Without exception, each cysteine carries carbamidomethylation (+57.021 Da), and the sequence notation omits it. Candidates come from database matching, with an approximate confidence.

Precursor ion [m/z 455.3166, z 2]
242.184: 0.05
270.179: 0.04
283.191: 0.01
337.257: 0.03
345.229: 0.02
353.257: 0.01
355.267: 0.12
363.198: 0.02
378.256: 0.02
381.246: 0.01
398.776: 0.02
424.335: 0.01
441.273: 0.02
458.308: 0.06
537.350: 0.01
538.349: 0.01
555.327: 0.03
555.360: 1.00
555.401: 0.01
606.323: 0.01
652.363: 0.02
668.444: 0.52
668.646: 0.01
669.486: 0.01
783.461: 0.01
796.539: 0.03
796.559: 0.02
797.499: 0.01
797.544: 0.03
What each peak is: {"345.229": "y3", "458.308": "y4", "555.360": "y5", "668.444": "y6", "796.539": "y7", "398.776": "y7(2+)", "242.184": "b2", "355.267": "b3", "337.257": "b3-H2O", "381.246": "IPLG internal"}
Match: LKIPLGIR
Assignment confidence: almost certain
Modifications: none | Molecular formula: C43H80N12O9 | Calculated monoisotopic mass: 908.6171 Da | Intensity explained: 85% | Cleavages seen: 5 of 7 | Protein: DUF3570 domain-containing protein (BKM63_16685, A0A1J7BP85) | Organism: Flavobacterium johnsoniae | Measured neutral mass: 908.619 Da

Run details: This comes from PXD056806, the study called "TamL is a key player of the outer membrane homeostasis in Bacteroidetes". Sample source (organism): Flavobacterium johnsoniae. Sample conditions: medium: CYE medium. Protease for the digest: trypsin. Acquisition instrument: timsTOF Pro.